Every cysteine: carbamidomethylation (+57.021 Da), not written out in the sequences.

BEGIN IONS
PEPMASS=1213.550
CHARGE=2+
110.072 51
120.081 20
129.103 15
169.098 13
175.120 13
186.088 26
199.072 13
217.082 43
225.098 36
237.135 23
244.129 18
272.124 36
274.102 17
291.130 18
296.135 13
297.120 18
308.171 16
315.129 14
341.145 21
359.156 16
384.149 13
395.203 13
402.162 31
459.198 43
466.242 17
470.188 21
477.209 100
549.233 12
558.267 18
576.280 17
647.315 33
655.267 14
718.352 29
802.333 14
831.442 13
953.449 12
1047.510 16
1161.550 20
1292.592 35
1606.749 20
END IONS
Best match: DGVSEGQFSQVMNSELAAVHSAY
Estimated probability: 99%
Elemental formula: C103H156N28O38S
Monoisotopic mass: 2425.0856 Da
Cleavages seen: 11 of 22
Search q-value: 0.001
Precursor neutral mass: 2425.085 Da
Peptide ends: one end was not made by the enzyme
Stretches of unproven order: D1-V3, E5-F8, S9-V11, S14-E15, H20-Y23
Peak labels:
110.072 → immonium H
120.081 → immonium F
186.088 → internal-GQ
199.072 → internal-SE-H2O
217.082 → internal-SE
225.098 → internal-HS
237.135 → internal-VH
244.129 → a3
272.124 → b3
274.102 → internal-SEG
296.135 → internal-HSA
297.120 → internal-EGQ-H2O
308.171 → internal-AVH
315.129 → internal-EGQ
341.145 → b4-H2O
359.156 → b4
395.203 → internal-AVHS
402.162 → internal-SEGQ
459.198 → y4-H2O
470.188 → b5-H2O
477.209 → y4
558.267 → y5-H2O
576.280 → y5
647.315 → y6
655.267 → b7-H2O
718.352 → y7
802.333 → b8-H2O
831.442 → y8
1047.510 → y10
1161.550 → y11
1292.592 → y12
1606.749 → y15

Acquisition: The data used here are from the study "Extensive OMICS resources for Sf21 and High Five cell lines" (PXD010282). Species listed for the study: Spodoptera frugiperda and Trichoplusia ni. The proteins had been digested by trypsin. Fragments with a clear isotope pattern were recalculated as singly charged ions.